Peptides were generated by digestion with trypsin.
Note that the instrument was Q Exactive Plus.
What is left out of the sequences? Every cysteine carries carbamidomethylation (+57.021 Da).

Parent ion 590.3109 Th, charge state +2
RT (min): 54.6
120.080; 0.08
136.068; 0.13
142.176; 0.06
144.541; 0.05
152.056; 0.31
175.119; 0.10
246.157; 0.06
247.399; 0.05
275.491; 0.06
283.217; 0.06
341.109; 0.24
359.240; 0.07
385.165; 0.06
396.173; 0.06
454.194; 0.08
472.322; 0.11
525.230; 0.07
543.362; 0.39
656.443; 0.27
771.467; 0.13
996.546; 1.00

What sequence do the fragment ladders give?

For the precursor at m/z 590.3109 in charge state 2+, the neutral mass is 1178.607 Da.

From the C-terminus, the y series, with water plus one proton (19.018) as its origin:
y1 175.119: +156.101 = R
y2 246.157: +71.038 = A
y3 359.240: +113.083 = L/I
y4 472.322: +113.082 = L/I
y5 543.362: +71.040 = A
y6 656.443: +113.081 = L/I
y7 771.467: +115.024 = D
From the last y ion to the intact peptide (MH+): 408.15 = residues not identified by this step

Combined: <408.15>DLALLAR. These steps give only the mass of each gap. Any L could be I.

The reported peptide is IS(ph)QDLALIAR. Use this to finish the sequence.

Gap 408.15 -> IS(ph)Q (408.141)
Peptide mass: 1178.606 Da (calculated).

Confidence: confident, 99%
Peaks accounted for: y1 (175.119), y2 (246.157), y3 (359.240), y4 (472.322), y5 (543.362), y6 (656.443), y7 (771.467)